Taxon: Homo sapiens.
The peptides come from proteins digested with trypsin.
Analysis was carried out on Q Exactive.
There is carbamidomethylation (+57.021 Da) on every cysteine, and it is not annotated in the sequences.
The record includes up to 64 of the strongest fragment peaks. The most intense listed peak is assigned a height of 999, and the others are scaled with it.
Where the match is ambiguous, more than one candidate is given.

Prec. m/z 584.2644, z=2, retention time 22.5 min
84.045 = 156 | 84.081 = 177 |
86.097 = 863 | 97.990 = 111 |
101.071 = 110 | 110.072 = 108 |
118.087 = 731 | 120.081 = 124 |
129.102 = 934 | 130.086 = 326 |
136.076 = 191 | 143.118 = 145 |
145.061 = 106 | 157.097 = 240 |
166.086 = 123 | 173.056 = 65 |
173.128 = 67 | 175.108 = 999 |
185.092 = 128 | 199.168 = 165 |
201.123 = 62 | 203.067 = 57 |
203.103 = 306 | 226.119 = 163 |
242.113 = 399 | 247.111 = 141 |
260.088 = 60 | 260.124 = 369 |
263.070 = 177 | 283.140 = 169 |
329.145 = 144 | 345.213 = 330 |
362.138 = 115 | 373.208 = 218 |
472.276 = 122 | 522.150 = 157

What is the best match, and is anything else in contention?
TTGIVM(ox)DSGDGV
Estimated probability: 99%

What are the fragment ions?
- 86.097: imm L/I
- 118.087: y1
- 145.061: int SG
- 157.097: y2-H2O
- 173.056: int GD
- 175.108: y2
- 185.092: b2-H2O
- 203.067: int DS
- 203.103: b2
- 242.113: b3-H2O
- 247.111: int VM(ox)
- 260.088: int DSG
- 260.124: b3
- 263.070: int M(ox)D
- 329.145: y4-H2O
- 345.213: a4
- 362.138: int VM(ox)D
- 373.208: b4
- 472.276: b5

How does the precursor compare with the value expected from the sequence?
The calculated m/z comes out at 584.2635, for an error of +1.5 ppm.

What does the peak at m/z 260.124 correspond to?
m/z 260.124 is b3: the first 3 residues (TTG), charge 1+.

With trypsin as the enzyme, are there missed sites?
No missed cleavages.

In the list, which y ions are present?
y1 and y2.